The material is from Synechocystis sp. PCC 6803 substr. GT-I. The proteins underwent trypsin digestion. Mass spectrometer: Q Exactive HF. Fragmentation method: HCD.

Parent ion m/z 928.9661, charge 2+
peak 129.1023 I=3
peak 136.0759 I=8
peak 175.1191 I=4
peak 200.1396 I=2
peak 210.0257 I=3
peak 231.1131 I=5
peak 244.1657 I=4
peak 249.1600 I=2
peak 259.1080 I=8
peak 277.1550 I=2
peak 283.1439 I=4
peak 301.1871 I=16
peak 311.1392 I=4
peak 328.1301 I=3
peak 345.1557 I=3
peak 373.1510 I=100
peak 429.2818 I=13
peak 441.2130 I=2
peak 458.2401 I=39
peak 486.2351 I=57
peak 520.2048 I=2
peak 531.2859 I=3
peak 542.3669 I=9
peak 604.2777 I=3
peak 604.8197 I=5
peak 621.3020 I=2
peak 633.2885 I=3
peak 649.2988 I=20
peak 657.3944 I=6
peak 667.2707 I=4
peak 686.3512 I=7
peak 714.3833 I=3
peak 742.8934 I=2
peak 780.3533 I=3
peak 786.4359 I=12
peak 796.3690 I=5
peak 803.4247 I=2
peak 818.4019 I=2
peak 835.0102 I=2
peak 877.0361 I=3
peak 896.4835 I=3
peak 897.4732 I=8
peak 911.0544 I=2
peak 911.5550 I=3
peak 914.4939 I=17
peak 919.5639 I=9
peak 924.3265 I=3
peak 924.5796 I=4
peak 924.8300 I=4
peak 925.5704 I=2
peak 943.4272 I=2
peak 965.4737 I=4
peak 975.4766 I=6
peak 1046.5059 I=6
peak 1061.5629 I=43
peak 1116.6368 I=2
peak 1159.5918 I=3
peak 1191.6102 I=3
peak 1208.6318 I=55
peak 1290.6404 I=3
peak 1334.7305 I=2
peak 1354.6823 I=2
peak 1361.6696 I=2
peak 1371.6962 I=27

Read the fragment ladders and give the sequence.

The precursor m/z of 928.9661 at charge 2+ translates to a neutral mass of 1855.918 Da.

The y ions, taken from the C-terminus, build up from water plus a proton (19.018):
y2 244.1657: +225.1479 = possibly K + P (order not shown)
y3 301.1871: +57.0214 = G
y4 429.2818: +128.0947 = K
y5 542.3669: +113.0851 = L/I
y6 657.3944: +115.0275 = D
y7 786.4359: +129.0415 = E
y8 914.4939: +128.0580 = Q
y9 1061.5629: +147.0690 = F
y10 1208.6318: +147.0689 = F
y11 1371.6962: +163.0644 = Y
MH+ minus the last y ion: 485.23 = a gap, left open

b ladder as read from the N-terminus, with a proton (1.007) as the base:
b2 259.1080: +258.1007 = a mass that would fit E + E
b3 373.1510: +114.0430 = N
b4 486.2351: +113.0841 = L/I
b5 649.2988: +163.0637 = Y
b6 796.3690: +147.0702 = F
b7 943.4272: +147.0582 = F

These singly charged ions give only part of the sequence: [258.1007]NLYFFQEDLKG[225.1479]. Any L could be I.

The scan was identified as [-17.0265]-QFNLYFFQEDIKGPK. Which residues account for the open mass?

[-17.0265]-QF weighs 258.100, for the gap of 258.1007.
PK weighs 225.148, for the gap of 225.1479.
The peptide's calculated mass is 1855.914 Da.

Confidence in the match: 0.99
Marked peaks: 129.1023: y1-H2O | 136.0759: immonium Y | 231.1131: a2 | 244.1657: y2 | 249.1600: internal-LY-CO | 259.1080: b2 | 277.1550: internal-LY | 283.1439: internal-YF-CO | 301.1871: y3 | 311.1392: internal-YF | 345.1557: a3 | 373.1510: b3 | 429.2818: y4 | 458.2401: a4 | 486.2351: b4 | 520.2048: internal-FQED | 531.2859: y9^2 | 542.3669: y5 | 604.8197: y10^2 | 621.3020: a5 | 649.2988: b5 | 657.3944: y6 | 686.3512: y11^2 | 742.8934: y12^2 | 786.4359: y7 | 796.3690: b6 | 896.4835: y8-H2O | 897.4732: y8-NH3 | 914.4939: y8 | 943.4272: b7 | 1061.5629: y9 | 1191.6102: y10-NH3 | 1208.6318: y10 | 1371.6962: y11